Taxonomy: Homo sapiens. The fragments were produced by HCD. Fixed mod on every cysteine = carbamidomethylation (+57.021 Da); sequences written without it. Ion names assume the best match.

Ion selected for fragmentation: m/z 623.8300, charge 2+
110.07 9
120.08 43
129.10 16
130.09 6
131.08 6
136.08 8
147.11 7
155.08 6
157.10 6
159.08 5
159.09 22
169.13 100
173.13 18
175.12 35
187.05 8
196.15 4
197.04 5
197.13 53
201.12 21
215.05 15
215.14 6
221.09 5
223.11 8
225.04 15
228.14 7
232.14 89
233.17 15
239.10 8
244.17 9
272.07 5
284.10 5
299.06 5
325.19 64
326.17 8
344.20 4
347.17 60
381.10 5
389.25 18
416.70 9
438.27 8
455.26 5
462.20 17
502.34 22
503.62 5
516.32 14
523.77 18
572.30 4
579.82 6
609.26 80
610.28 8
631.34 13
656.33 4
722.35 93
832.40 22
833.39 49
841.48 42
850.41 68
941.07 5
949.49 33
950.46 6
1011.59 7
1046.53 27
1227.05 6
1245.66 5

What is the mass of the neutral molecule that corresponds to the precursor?
From (m/z − 1.00728) × 2 we get 1245.645 Da.

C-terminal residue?
Arginine, R.

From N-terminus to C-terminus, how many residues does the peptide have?
11 residues in total.

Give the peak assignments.
175.12 [y1], 232.14 [y2], 347.17 [y3], 462.20 [y4], 609.26 [y5], 722.35 [y6], 850.41 [y7], 949.49 [y8], 1046.53 [y9], 523.77 [y9++], 201.12 [b2], 832.40 [y7-H2O], 833.39 [y7-NH3], 416.70 [y7-H2O++], 173.13 [a2], 169.13 [internal-PV-CO], 197.13 [internal-PV], 228.14 [internal-VQ], 325.19 [internal-PVQ], 438.27 [internal-PVQI], 120.08 [imm(F)]

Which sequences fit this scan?
LSPVQIFDDGR
Reliability: firm

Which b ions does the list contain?
b2.

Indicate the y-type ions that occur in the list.
y1, y2, y3, y4, y5, y6, y7, y8 and y9.

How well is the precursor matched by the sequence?
Taking 623.8250 as the calculated m/z, the error equals +8.1 ppm.

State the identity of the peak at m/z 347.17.
The ion y3 accounts for m/z 347.17: the last 3 residues (DGR), charge 1+.